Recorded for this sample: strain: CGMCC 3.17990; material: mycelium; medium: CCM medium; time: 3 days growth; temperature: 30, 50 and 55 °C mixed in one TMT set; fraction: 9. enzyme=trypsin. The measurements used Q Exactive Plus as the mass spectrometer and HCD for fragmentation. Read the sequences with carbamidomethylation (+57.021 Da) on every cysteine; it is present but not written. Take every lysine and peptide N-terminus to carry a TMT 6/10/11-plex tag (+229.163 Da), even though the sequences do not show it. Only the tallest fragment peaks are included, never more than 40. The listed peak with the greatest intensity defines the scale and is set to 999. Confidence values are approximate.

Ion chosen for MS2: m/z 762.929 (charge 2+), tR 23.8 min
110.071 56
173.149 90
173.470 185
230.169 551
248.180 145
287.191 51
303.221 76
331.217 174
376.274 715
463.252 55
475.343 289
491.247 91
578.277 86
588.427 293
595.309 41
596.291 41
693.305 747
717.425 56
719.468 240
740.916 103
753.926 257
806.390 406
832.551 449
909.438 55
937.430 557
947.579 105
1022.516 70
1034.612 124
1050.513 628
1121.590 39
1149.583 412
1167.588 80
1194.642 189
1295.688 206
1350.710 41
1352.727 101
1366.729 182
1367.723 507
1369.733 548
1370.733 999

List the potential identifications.
#1 TCSDLMLVK [very strong]

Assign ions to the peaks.
230.169 [cleaved tag] | 303.221 [a1] | 331.217 [b1] | 376.274 [y1] | 463.252 [a2] | 475.343 [y2] | 491.247 [b2] | 578.277 [b3] | 588.427 [y3] | 693.305 [b4] | 719.468 [y4] | 753.926 [p-H2O²⁺] | 806.390 [b5] | 832.551 [y5] | 909.438 [a6] | 937.430 [b6] | 947.579 [y6] | 1022.516 [a7] | 1034.612 [y7] | 1050.513 [b7] | 1121.590 [a8] | 1149.583 [b8] | 1194.642 [y8]

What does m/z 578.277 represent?
The peak at m/z 578.277 is the ion b3, which here means the first 3 residues (TCS), charge 1+.